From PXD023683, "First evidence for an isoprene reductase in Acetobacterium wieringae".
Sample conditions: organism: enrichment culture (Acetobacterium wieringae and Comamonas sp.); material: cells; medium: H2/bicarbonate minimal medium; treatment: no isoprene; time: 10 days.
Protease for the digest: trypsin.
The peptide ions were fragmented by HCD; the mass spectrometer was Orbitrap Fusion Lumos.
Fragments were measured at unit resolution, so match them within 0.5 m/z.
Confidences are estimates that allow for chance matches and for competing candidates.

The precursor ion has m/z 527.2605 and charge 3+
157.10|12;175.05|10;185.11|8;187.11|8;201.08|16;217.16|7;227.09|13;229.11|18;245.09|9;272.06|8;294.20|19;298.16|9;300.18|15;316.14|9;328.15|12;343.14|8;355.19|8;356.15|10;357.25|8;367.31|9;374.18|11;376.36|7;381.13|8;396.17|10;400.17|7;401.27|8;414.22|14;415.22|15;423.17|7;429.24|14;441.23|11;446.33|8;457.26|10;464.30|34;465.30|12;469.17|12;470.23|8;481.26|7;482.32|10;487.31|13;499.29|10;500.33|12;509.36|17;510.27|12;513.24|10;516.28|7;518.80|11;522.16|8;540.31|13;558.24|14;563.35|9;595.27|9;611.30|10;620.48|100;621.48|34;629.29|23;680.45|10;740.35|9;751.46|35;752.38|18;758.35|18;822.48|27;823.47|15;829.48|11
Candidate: EDEIAAEAMGVGLFK (0.99)
Modifications: none; Explained intensity: 56%; Cleavages seen: 11 of 14; Observed mass: 1578.760 Da; Order not fixed by the main ion series: E1-D2, G12-L13, F14-K15
Fragment annotation: 620.48 [y6], 751.46 [y7], 464.30 [y4], 621.48 [y6 isotope], 822.48 [y8], 629.29 [b6], 294.20 [y2], 752.38 [y7 isotope], 758.35 [b7], 509.36 [b10++], 823.47 [y8 isotope], 415.22 [b8++], 558.24 [b5], 227.09 [b2-H2O], 487.31 [b4], 465.30 [y4 isotope], 374.18 [b3], 829.48 [b8], 356.15 [b3-H2O], 611.30 [b6-H2O], 563.35 [y5], 245.09 [b2], 740.35 [b7-H2O], 446.33 [y4-H2O], 217.16 [a2], 376.36 [y7++]